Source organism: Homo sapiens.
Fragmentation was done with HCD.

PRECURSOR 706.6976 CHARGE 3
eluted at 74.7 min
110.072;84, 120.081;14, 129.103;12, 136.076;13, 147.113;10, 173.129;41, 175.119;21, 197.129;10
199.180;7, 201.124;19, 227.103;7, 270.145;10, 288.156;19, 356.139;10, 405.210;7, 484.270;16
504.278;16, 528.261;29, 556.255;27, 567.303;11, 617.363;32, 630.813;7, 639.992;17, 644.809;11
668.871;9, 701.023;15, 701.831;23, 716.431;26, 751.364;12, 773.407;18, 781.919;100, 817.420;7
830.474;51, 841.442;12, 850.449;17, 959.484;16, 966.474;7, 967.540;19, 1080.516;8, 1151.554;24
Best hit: SLSMHPELANAHNVIVTER - confident
Mass error: +1.0 ppm | Matched intensity: 89% | Bonds covered: 14 of 18 | Observed mass: 2117.071 Da | Residues whose order the peaks leave open: S1-L2, P6-E7, L8-A9, T17-E18
Peak assignments: H immonium = 110.072, a2 = 173.129, y1 = 175.119, b2 = 201.124, internal PE = 227.103, b3-H2O = 270.145, b3 = 288.156, internal SMH = 356.139, y3 = 405.210, y8++ = 484.270, y4 = 504.278, a5 = 528.261, b5 = 556.255, y5 = 617.363, y17+++ = 639.992, b12++ = 644.809, y12++ = 668.871, precursor-NH3+++ = 701.023, b13++ = 701.831, y6 = 716.431, b14++ = 751.364, y14-NH3++ = 773.407, y14++ = 781.919, y7 = 830.474, y15-H2O++ = 841.442, y15++ = 850.449, y17++ = 959.484, b9 = 966.474, y8 = 967.540, b10 = 1080.516, b11 = 1151.554